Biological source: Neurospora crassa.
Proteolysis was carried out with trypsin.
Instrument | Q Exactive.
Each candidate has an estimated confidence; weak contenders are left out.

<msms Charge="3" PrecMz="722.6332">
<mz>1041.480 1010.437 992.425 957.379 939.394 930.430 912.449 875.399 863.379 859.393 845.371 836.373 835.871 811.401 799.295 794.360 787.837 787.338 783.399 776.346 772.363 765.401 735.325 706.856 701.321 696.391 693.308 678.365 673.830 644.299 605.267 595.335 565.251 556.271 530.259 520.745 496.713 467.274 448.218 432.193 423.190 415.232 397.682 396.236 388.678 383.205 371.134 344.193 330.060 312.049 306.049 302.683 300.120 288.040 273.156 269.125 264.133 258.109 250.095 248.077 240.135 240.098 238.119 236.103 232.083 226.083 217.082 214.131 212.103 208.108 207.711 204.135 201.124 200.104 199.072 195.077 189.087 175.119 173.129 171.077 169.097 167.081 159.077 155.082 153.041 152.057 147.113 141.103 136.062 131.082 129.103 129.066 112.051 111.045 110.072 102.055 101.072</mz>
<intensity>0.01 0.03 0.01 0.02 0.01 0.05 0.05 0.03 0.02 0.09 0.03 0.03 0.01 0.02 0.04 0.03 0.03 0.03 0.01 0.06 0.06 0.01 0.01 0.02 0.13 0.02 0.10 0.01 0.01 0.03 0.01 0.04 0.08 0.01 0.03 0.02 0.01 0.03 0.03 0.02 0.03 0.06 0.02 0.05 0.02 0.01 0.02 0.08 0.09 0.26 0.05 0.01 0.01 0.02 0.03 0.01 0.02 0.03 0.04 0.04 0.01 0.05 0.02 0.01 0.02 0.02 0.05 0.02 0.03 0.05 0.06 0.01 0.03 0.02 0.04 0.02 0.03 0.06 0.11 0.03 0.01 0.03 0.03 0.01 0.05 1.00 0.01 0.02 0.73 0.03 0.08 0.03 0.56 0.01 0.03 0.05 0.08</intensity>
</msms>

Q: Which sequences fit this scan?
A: RGS[Phospho]LAQTSEQASAGNDAAS[Phospho]GK
Chance of being right: 0.99
Could also be: -

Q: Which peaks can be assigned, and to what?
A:
147.113 y1
204.135 y2
371.134 y3
799.295 y8
957.379 y10
214.131 b2
565.251 b5
693.308 b6
794.360 b7
397.682 b7++
1010.437 b9
605.267 b11++
129.103 y1-H2O
273.156 y3-H3PO4
344.193 y4-H3PO4
415.232 y5-H3PO4
530.259 y6-H3PO4
644.299 y7-H3PO4
701.321 y8-H3PO4
772.363 y9-H3PO4
859.393 y10-H3PO4
930.430 y11-H3PO4
396.236 b4-H3PO4
467.274 b5-H3PO4
595.335 b6-H3PO4
696.391 b7-H3PO4
776.346 b7-H2O
388.678 b7-H2O++
863.379 b8-H2O
432.193 b8-H2O++
912.449 b9-H3PO4
992.425 b9-H2O
496.713 b9-H2O++
258.109 DAA internal
101.072 Imm-Q
102.055 Imm-E

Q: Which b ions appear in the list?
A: b2, b5, b6, b7, b9 and b11.

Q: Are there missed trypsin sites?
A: 1 (after R1).

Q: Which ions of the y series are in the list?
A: y1, y2, y3, y8 and y10.